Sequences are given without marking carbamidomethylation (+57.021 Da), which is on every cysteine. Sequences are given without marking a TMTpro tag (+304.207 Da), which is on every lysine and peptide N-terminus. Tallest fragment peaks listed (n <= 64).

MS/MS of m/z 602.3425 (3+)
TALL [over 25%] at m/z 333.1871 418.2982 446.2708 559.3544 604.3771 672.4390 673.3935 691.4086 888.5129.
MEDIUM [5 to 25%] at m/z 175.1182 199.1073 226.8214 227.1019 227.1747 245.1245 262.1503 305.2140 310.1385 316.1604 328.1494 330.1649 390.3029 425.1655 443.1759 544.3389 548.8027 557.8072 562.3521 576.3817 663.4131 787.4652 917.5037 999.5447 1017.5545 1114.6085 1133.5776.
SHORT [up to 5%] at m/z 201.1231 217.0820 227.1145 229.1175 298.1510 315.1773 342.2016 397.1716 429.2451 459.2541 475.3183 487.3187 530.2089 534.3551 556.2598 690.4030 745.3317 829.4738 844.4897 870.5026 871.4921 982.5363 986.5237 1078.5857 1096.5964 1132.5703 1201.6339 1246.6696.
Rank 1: IWSPETDLLLASR
Match probability: 0.99
Not ruled out: none
Mods: only the fixed ones | Formula: C76[13C]7H134N18[15N]2O24 | Calculated monoisotopic mass: 1804.0055 Da | Precursor mass error: +0.1 ppm | Bonds covered: 12 of 12 | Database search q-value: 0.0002 | Observed mass: 1804.006 Da | Stretches of unproven order: none
Identified fragments: y1 = 175.1182, int. PE-CO = 199.1073, int. DL-CO = 201.1231, int. TD = 217.0820, int. PE = 227.1019, int. LL = 227.1747, int. DL = 229.1175, y2-NH3 = 245.1245, y2 = 262.1503, intact tag = 305.2140, int. PET-H2O = 310.1385, y3-H2O = 315.1773, y3-NH3 = 316.1604, int. PET = 328.1494, int. TDL = 330.1649, y3 = 333.1871, int. DLL = 342.2016, a1 = 390.3029, b1 = 418.2982, y4-NH3 = 429.2451, int. PETD = 443.1759, y4 = 446.2708, y10-H2O++ = 548.8027, int. PETDL = 556.2598, y10++ = 557.8072, y5 = 559.3544, a2 = 576.3817, b2 = 604.3771, a3 = 663.4131, y6 = 672.4390, b3-H2O = 673.3935, b3 = 691.4086, y7 = 787.4652, y8-H2O = 870.5026, y8-NH3 = 871.4921, y8 = 888.5129, b5 = 917.5037, y9-H2O = 999.5447, y9 = 1017.5545, y10-H2O = 1096.5964, y10 = 1114.6085, b7 = 1133.5776, y11 = 1201.6339, b8 = 1246.6696

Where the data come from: Proteins were proteolysed with trypsin. Spectra were acquired on Orbitrap Fusion Lumos.